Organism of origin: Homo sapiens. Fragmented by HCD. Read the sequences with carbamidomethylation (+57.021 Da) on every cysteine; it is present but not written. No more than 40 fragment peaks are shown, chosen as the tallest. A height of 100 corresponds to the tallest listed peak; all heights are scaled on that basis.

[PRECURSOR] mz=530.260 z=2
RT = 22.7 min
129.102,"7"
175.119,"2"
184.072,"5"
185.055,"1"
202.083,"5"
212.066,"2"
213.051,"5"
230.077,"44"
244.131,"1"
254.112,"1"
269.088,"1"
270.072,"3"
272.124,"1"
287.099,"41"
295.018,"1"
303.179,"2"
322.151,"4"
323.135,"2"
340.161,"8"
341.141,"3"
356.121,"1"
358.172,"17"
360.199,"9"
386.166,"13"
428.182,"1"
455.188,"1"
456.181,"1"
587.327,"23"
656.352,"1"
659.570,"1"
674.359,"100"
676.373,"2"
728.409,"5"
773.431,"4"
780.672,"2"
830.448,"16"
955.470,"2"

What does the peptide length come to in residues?
Length: 11 residues.

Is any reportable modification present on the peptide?
No, none to report.

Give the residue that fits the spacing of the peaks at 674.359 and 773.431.
Observed difference: 99.072. Matching residue: valine (V). Residue mass: 99.068.

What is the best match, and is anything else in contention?
  NDGVSGGLGQR, 0.99

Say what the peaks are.
ion	m/z
y_7+	674.359
b_2+	230.077
b_3+	287.099
y_6+	587.327
a_4+	358.172
y_9+	830.448
b_4+	386.166
y_3+	360.199
b_2-NH3+	213.051
a_2+	202.083
y_8+	773.431
b_3-NH3+	270.072
y_1+	175.119
y_2+	303.179
b_2-H2O+	212.066
int GVS	244.131
int DGV	272.124
b_5-H2O+	455.188
b_3-H2O+	269.088
y_7-H2O+	656.352